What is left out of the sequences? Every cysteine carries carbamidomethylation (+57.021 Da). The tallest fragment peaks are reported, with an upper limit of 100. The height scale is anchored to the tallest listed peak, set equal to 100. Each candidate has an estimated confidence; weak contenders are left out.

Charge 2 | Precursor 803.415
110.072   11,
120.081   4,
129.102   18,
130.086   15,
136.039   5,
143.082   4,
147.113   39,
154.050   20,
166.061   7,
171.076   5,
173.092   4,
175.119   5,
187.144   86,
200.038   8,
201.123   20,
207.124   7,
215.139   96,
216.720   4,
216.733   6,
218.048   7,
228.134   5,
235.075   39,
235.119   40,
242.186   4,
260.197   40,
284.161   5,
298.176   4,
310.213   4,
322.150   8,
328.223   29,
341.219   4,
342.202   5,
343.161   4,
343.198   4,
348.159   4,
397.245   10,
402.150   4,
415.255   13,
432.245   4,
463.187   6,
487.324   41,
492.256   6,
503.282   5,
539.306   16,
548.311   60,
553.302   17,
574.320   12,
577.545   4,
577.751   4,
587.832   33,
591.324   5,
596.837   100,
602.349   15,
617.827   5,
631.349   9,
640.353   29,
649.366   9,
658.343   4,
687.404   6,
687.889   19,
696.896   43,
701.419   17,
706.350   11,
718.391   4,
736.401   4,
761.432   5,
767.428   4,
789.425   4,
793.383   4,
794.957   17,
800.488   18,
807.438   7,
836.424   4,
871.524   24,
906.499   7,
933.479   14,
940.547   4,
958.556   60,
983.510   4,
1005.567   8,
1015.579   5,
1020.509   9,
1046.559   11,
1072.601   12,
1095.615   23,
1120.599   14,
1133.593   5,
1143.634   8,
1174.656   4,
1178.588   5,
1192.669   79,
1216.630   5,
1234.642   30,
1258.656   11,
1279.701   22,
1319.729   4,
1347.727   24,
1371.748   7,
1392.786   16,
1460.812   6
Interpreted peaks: y1 at 147.113 | y4 at 432.245 | y5 at 503.282 | y6 at 574.320 | y7 at 687.404 | y8 at 800.488 | y10 at 1015.579 | y11 at 1072.601 | y12 at 1143.634 | y13 at 1258.656 | y14 at 1371.748 | b2 at 235.075 | b3 at 348.159 | b4 at 463.187 | y1-H2O at 129.102 | y1-NH3 at 130.086 | b2-CH4SO at 171.076 | b3-CH4SO at 284.161
Leading candidate: SM[Oxidation]IDAGSQIIAAEGVK
ID confidence: 0.90
Close rivals: nothing close
Elemental formula: C67H116N18O25S | Cleavages seen: 11 of 15 | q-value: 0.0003 | Taxon: Phaffia rhodozyma | Order taken from the database: S1-M2, S7-Q8, E13-V15
Likely also present: TILSPHSAVVDGGIIK/2 at m/z 803.96, with b2 at 215.139 | y2 at 260.197 | b3 at 328.223 | b4 at 415.255 | y5 at 487.324 | y6 at 602.349 | b6 at 649.366 | y7 at 701.419 | b7 at 736.401 | b8 at 807.438 | y9 at 871.524 | b9 at 906.499 | y10 at 958.556 | b10 at 1005.567 | y11 at 1095.615 | b11 at 1120.599 | y12 at 1192.669 | b13 at 1234.642 | y13 at 1279.701 | b14 at 1347.727 | y14 at 1392.786 | b15 at 1460.812

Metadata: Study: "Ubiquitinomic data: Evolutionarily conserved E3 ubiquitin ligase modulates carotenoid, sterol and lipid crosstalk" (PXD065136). Biological source: Phaffia rhodozyma. Sample conditions: strain: CBS 6938; material: cells; time: 12 h culture; extract: K-ε-GG ubiquitin remnant peptide enrichment. Proteins were proteolysed with trypsin. Fragmentation by HCD; spectra measured on Q Exactive HF-X.